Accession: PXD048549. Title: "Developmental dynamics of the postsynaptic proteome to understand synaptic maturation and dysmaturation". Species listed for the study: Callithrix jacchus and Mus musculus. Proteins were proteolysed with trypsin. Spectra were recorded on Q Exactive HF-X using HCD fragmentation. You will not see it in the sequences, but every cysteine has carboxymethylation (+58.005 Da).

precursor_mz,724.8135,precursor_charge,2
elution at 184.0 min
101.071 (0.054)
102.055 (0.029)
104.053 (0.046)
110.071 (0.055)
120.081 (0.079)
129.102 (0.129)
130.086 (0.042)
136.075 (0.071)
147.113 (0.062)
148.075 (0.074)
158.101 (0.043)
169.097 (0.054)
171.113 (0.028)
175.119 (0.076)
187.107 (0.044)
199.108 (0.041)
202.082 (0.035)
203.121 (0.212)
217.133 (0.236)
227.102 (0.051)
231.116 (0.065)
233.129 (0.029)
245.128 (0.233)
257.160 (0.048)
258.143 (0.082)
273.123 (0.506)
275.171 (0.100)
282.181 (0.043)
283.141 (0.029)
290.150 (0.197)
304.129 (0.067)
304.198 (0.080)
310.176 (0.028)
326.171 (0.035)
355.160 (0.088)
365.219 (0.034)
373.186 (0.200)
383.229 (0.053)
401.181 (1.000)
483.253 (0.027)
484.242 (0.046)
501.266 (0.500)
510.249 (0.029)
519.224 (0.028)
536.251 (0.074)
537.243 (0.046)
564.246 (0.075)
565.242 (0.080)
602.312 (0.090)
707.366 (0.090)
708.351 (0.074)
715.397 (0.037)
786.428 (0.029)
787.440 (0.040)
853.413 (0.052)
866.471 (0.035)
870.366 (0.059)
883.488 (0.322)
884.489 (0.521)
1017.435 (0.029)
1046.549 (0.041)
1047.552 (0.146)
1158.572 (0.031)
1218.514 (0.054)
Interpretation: MVSNFGDCVQYK (0.90)
Elemental formula: C62H93N15O21S2
Calculated mass: 1447.6112 Da
Precursor mass error: +0.9 ppm
Intensity explained: 16%
Bond coverage: 5 of 11
Observed mass: 1447.612 Da
Order taken from the database: M1-V2, S3-N4, G6-Q10
Peak assignments:
immonium Q: 101.071
immonium M: 104.053
immonium F: 120.081
y1-H2O: 129.102
y1-NH3: 130.086
immonium Y: 136.075
y1: 147.113
a2: 203.121
b2: 231.116
a3: 290.150
y2: 310.176
y7: 870.366
y8: 1017.435
y10: 1218.514